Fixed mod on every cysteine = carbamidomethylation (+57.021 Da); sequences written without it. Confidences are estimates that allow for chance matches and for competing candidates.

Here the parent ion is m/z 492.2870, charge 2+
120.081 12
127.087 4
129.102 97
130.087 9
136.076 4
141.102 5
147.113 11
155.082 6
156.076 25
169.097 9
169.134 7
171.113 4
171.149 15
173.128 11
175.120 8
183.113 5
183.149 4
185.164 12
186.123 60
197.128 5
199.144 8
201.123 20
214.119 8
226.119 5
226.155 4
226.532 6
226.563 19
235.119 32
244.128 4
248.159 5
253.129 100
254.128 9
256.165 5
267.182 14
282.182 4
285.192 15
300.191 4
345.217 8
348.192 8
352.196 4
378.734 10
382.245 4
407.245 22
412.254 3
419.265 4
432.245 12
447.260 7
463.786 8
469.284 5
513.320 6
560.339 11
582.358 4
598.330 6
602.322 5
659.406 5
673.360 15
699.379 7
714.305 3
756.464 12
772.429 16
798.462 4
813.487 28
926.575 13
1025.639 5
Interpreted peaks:
- y5, 602.322
- y6, 699.379
- y7, 798.462
- b2, 186.123
- b3, 285.192
- b4, 382.245
- b2-NH3, 169.097
- b3-H2O, 267.182
- b4-NH3++, 183.113
- b6-H2O, 598.330
- Y immonium, 136.076
What it could be:
  KGVPAYHIV (30%)

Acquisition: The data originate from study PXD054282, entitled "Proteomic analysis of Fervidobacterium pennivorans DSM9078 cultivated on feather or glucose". Taxonomy: Fervidobacterium pennivorans DSM 9078. The sample: strain: DSM 9078; genome: CP003260. Protease for the digest: trypsin. Recorded on Orbitrap Exploris 480.